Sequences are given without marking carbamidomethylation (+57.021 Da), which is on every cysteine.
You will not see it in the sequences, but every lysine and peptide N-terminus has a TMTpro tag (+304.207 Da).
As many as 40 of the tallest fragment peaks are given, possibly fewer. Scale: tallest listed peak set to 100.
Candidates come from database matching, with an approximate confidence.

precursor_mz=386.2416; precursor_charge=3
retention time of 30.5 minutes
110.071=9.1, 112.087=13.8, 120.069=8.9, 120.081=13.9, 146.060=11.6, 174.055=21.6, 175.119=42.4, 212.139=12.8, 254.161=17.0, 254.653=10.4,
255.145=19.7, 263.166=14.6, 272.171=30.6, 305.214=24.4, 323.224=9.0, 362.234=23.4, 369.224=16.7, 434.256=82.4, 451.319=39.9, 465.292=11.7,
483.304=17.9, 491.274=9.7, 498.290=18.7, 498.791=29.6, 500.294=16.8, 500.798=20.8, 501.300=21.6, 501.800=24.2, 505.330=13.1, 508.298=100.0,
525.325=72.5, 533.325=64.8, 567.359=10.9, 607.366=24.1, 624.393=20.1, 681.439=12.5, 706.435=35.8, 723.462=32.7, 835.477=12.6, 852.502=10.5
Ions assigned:
  112.087 immonium R-NH3
  175.119 y1
  254.161 y2-H2O
  254.653 y4-NH3++
  255.145 y2-NH3
  263.166 y4++
  272.171 y2
  305.214 whole tag
  362.234 y6++
  434.256 b1
  505.330 a2
  508.298 y4-NH3
  525.325 y4
  533.325 b2
  607.366 y5-NH3
  624.393 y5
  706.435 y6-NH3
  723.462 y6
Rank 1: EVVPRPR
Reliability: 99%
Formula: C45[13C]7H90N14[15N]2O13
Error: -1.6 ppm
Matched intensity: 64%
Protein match: Fibronectin (FN1, P02751)
Measured neutral mass: 1155.703 Da
Order taken from the database: P4-R5

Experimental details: Derived from Homo sapiens. Proteins were cut into peptides with trypsin. Which instrument and fragmentation? Orbitrap Exploris 480 and HCD.